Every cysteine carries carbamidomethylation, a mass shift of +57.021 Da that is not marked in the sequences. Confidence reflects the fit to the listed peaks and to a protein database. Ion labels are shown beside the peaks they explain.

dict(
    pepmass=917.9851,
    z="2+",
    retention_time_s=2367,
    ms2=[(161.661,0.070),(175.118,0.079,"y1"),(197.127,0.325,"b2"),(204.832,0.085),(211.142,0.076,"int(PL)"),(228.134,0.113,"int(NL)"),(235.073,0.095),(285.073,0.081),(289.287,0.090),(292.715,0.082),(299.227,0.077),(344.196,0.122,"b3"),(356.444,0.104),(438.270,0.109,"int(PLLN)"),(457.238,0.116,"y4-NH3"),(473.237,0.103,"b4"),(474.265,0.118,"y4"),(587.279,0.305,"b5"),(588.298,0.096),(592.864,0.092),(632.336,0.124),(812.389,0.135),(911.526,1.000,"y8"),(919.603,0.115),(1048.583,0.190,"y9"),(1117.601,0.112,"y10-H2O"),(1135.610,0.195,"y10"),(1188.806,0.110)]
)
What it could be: {"(+26.02)-IGFENLSHPLLNPTTR": "fairly confident"}
Mods: an acetaldehyde adduct on the N-terminus
Monoisotopic mass: 1833.9737 Da
Share of listed intensity explained: 69%
Bonds covered: 9 of 15
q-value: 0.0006
Precursor neutral mass: 1833.956 Da
Order not shown by the fragments: I1-G2, P9-N12, P13-T15

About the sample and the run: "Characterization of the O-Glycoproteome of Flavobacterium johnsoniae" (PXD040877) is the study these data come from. The sample derives from Flavobacterium johnsoniae UW101. Proteolysis: trypsin. Run on Orbitrap Fusion Lumos.